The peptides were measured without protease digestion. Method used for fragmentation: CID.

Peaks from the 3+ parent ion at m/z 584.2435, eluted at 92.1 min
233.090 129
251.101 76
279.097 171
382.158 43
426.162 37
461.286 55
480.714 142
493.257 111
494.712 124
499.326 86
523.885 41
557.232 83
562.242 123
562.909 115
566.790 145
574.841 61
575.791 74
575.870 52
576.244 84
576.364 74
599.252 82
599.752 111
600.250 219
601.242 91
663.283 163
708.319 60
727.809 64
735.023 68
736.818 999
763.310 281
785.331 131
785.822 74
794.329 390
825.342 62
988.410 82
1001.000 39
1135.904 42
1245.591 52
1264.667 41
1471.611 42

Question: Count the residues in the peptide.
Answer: Residues: 12.

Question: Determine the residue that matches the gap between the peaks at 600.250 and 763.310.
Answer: Gap 163.060: tyrosine (Y), residue mass 163.063.

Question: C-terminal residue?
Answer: Y, that is, tyrosine.

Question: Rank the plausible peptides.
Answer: YDFQRDYYDRM[Oxidation]Y
Certainty: 99%

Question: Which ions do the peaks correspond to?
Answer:
y(10)^2+	736.818
y(11)^2+	794.329
y(5)	763.310
y(4)	600.250
b(2)	279.097
y(9)^2+	663.283
b(11)^2+	785.331
b(7)^2+	494.712
parent-64^3+	562.909
y(8)^2+ M+1	599.752
b(8)^2+	576.244
y(8)^2+	599.252
b(7)	988.410
a(2)	251.101
y(11)-17^2+	785.822
y(10)-18^2+	727.809
y(5)^2+	382.158
b(3)	426.162

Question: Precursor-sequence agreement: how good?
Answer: The m/z should be 584.2437 in theory, so the error is -0.4 ppm.

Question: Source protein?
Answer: Heterogeneous nuclear ribonucleoproteins C1/C2 (HNRNPC, P07910), residues 126 to 137.

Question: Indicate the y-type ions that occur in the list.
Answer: y4, y5, y8, y9, y10 and y11.